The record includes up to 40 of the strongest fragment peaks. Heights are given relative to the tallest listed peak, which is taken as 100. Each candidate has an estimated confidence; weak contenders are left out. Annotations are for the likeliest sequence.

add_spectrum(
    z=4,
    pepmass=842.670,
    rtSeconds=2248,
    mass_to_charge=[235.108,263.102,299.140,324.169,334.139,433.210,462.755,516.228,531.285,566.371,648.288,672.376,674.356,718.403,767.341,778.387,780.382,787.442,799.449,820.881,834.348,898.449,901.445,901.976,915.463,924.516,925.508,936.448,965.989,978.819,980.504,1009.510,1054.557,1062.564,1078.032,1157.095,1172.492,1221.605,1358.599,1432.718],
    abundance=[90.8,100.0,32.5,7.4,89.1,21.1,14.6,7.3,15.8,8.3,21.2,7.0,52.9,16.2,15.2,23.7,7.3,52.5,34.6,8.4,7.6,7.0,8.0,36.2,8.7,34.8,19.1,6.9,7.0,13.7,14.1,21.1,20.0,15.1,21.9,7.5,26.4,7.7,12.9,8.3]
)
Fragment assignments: 674.356 (y6) | 787.442 (y7) | 924.516 (y8) | 462.755 (y8++) | 531.285 (y9++) | 1432.718 (y12) | 965.989 (y16++) | 1009.510 (y17++) | 1078.032 (y18++) | 978.819 (y25+++) | 263.102 (b2) | 334.139 (b3) | 433.210 (b4) | 898.449 (b23+++) | 235.108 (a2)
Matches:
  DFAVLEDHTLAHSLQEQEIEHHLASNVQR as its M+1 isotope, 0.90
PTMs: none | Protein match: Coiled-coil domain-containing protein 50 (CCDC50, Q8IVM0) | Observed mass: 3366.651 Da (M+1 peak)

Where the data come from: The origin of the sample is Homo sapiens. Sample details: material: lung tissue; clinical group: lung squamous cell carcinoma tumor; method: label-free LC-MS/MS, Q Exactive, basic reversed-phase fractionation; fraction: bRPLC fraction 06. Digestion enzyme: trypsin. The spectra were recorded with HCD fragmentation.